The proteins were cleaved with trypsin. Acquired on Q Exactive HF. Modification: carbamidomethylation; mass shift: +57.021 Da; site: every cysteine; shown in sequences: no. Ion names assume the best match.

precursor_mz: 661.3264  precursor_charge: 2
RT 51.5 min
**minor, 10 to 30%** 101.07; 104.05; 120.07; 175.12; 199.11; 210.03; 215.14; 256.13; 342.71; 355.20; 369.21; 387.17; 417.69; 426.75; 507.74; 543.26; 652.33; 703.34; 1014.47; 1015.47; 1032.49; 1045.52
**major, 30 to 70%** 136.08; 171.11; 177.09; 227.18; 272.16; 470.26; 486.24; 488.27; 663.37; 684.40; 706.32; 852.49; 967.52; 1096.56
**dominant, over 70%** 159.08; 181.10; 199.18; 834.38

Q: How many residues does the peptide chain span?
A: 13 amino acid residues.

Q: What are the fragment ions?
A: 120.07 = y1 | 177.09 = y2 | 488.27 = y5 | 387.17 = b4 | 486.24 = b5 | 543.26 = b6 | 706.32 = b7 | 834.38 = b8 | 1032.49 = b10 | 159.08 = y2-18 | 272.16 = y3-18 | 470.26 = y5-18 | 1014.47 = b10-18 | 1015.47 = b10-17 | 171.11 = internal AV | 181.10 = internal PT-18 | 199.11 = internal PT | 215.14 = internal TL | 256.13 = internal PSA | 355.20 = internal PSAV | 369.21 = internal PTLG | 101.07 = imm Q | 104.05 = imm M | 136.08 = imm Y

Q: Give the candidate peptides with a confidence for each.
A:
1. MPSAVGYQPTLGT (99%)

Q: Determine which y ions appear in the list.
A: y1, y2 and y5.

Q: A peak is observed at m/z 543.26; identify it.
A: m/z 543.26 is assigned as b6, that is, the first 6 residues (MPSAVG), charge 1+.

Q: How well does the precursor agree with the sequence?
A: From the calculated m/z, 661.3265, an error of -0.1 ppm follows.

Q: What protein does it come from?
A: ATP synthase subunit beta (atpD, P26527), residues 282 to 294.